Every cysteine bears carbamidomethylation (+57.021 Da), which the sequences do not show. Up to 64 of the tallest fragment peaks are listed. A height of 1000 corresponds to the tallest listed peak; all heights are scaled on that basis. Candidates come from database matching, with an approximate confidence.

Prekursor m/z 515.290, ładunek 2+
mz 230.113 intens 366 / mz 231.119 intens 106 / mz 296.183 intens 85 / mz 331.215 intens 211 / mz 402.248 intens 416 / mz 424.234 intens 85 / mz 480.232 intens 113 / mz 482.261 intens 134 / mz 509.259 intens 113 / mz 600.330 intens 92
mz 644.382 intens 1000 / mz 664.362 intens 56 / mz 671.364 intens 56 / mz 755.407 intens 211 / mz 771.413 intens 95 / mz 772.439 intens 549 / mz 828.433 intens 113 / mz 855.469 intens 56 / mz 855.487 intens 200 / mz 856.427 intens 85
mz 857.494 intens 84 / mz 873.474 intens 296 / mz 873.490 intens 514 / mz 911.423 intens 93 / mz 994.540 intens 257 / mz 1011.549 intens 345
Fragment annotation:
y3	331.215
y4	402.248
y6	644.382
y7-17	755.407
y7	772.439
b9	855.469
y8-18	855.487
y8	873.474
Candidates, best first: {"GVTQELAGVR": "99%"}
Chemical formula: C43H76N14O15 | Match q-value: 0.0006

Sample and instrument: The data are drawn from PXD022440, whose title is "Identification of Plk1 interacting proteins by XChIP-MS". Origin (species): Xenopus laevis. Sample details: material: chromatin immunoprecipitate from sperm nuclei replicated in egg extract; extract: formaldehyde cross-linked chromatin immunoprecipitation, in-gel tryptic digest. The protease here was trypsin. The experiment used TripleTOF 4600 as its mass spectrometer.